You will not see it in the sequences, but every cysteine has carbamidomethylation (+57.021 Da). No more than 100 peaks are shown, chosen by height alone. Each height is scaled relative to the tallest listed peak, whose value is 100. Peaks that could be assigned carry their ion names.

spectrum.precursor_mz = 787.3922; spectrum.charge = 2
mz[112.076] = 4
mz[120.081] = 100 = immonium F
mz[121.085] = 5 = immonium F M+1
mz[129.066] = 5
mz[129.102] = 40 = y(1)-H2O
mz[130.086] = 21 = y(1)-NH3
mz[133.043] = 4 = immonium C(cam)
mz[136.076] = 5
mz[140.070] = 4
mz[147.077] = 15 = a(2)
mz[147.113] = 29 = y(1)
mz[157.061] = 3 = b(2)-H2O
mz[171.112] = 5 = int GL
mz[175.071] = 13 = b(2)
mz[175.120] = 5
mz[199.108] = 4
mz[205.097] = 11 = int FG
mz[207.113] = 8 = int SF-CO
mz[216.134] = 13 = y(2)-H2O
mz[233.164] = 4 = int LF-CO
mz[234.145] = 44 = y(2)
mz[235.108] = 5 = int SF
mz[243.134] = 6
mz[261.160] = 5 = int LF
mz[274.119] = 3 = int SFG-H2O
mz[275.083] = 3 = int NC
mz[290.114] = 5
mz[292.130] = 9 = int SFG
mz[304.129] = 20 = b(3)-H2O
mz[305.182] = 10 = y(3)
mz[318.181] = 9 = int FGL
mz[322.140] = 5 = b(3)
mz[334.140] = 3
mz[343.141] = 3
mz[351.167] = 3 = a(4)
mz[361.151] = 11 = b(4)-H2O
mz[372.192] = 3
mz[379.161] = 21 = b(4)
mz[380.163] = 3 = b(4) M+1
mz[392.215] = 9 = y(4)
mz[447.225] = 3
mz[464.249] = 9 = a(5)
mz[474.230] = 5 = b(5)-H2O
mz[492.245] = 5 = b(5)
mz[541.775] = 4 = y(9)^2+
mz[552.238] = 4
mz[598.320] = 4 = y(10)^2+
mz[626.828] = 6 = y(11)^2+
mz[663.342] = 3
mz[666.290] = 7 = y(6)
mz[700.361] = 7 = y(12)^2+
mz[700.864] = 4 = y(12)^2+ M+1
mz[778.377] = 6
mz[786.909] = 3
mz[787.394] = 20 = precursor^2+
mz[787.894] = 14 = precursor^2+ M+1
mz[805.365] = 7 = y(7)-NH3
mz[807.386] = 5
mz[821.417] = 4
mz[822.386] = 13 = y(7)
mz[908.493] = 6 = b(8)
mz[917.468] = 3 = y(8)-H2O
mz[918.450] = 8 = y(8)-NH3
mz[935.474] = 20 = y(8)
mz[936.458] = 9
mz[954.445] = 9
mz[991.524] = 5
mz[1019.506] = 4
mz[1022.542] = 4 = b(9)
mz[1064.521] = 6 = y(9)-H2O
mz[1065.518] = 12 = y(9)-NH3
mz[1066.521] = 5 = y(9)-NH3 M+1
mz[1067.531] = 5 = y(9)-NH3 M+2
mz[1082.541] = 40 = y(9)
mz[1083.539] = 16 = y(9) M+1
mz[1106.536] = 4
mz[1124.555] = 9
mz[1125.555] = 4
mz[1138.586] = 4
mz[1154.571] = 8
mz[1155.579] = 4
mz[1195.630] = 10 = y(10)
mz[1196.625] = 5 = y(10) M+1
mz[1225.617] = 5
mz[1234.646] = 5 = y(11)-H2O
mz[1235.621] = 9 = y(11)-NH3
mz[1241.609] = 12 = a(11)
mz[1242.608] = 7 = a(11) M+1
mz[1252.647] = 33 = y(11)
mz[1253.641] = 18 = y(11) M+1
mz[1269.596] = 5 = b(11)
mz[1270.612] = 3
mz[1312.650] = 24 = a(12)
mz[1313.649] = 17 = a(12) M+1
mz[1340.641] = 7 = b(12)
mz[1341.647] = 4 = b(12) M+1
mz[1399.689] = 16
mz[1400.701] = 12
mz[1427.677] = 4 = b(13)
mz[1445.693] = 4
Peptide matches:
1. SSFGLFLRNCSASK - 99%
PTMs: only the fixed ones | Precursor error: -1.3 ppm | Matched intensity: 82% | Precursor neutral mass: 1572.770 Da

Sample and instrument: Sample details: run type: standard. Fragmentation used: HCD. Sample: chemically synthesised peptides.